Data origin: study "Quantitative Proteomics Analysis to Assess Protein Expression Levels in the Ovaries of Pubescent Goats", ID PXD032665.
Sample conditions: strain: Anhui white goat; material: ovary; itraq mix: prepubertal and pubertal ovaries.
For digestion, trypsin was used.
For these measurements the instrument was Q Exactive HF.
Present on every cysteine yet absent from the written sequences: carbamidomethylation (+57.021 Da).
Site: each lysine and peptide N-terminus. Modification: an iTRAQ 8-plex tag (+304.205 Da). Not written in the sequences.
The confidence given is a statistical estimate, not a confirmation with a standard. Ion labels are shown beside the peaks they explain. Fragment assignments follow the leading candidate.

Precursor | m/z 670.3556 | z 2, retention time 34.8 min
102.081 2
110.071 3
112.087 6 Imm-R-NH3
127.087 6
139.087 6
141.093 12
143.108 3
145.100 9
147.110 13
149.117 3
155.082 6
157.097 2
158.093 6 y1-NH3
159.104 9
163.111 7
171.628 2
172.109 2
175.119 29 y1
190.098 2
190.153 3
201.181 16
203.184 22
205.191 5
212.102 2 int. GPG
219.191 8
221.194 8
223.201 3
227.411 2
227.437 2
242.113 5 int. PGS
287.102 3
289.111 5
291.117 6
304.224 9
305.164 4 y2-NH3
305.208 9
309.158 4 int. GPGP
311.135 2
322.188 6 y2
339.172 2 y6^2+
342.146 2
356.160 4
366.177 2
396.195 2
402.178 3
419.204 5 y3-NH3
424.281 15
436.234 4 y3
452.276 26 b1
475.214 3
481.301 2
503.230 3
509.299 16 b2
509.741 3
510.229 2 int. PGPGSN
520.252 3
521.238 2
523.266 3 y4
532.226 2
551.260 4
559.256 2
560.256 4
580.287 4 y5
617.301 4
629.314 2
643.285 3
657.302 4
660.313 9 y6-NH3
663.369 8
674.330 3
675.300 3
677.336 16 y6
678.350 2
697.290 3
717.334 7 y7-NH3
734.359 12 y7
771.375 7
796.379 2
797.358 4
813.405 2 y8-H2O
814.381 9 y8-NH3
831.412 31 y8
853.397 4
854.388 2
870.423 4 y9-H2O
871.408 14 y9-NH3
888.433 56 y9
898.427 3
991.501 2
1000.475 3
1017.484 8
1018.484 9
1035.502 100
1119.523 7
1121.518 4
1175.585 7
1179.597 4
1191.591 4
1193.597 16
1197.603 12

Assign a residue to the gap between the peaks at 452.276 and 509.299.
The residue mass of glycine (G) is 57.021, which matches the gap of 57.023.

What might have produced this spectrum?
FGPGPGSNFR [firm, 99%]

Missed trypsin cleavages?
Missed cleavages: none.

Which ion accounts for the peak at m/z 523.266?
The ion y4 gives the peak at m/z 523.266; it corresponds to the last 4 residues (SNFR), charge 1+.

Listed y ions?
y1, y2, y3, y4, y5, y6, y7, y8 and y9.

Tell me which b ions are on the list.
b1 and b2.